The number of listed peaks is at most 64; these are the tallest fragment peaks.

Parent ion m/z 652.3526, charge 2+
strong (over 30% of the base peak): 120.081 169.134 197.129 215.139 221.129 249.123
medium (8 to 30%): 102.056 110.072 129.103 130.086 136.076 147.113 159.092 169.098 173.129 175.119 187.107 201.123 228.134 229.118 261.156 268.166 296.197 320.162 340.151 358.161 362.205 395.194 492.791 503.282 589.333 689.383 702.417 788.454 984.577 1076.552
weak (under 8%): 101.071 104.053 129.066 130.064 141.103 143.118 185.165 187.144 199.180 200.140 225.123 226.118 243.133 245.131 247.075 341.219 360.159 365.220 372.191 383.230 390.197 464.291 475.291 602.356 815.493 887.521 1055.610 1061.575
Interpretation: EIDMLINITNK (99%)
Molecular formula: C56H98N14O19S; Monoisotopic mass: 1302.6853 Da; Error: +4.1 ppm; Cleavages seen: 9 of 10; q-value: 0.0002; From protein: SH3 domain-containing protein (cdap-2, Q6A573); Observed mass: 1302.691 Da; Order taken from the database: E1-I2
Peak assignments: 215.139 (a2) | 261.156 (y2) | 129.103 (y1-H2O) | 147.113 (y1) | 340.151 (b3-H2O) | 362.205 (y3) | 102.056 (a1) | 130.086 (y1-NH3) | 589.333 (y5) | 358.161 (b3) | 702.417 (y6) | 104.053 (M immonium) | 225.123 (b2-H2O) | 243.133 (b2) | 360.159 (internal IDM) | 815.493 (y7) | 341.219 (internal LIN) | 475.291 (y4) | 1061.575 (y9)

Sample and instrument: Organisms in this study: Caenorhabditis elegans and Homo sapiens. Protease used: trypsin. Fragmentation: HCD; instrument: Q Exactive HF.